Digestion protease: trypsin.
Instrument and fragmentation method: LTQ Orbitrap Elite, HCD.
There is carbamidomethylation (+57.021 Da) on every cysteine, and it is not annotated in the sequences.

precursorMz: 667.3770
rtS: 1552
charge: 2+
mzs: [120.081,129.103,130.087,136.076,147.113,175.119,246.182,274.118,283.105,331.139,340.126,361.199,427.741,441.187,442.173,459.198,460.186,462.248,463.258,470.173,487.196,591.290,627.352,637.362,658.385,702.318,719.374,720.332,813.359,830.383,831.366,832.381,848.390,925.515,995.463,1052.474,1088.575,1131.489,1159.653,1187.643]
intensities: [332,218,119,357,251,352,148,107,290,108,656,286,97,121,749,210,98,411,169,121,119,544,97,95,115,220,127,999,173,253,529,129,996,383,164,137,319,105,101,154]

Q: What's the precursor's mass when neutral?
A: Computed: 1332.739 Da. Method: (m/z − 1.00728) × 2.

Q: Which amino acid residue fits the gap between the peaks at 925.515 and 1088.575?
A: The interval measures 163.060 and matches tyrosine (Y), residue mass 163.063.

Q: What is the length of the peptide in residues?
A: Its length is 11 residues.

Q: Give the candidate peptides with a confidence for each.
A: ILREDVQAYVK
Reliability: 99%

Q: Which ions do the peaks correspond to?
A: y1+ at 147.113 | y2+ at 246.182 | b5+ at 627.352 | b7++ at 427.741 | b8+ at 925.515 | b8++ at 463.258 | b9+ at 1088.575 | b10+ at 1187.643 | y1-H2O+ at 129.103 | y1-NH3+ at 130.087 | a10+ at 1159.653 | immonium Y at 136.076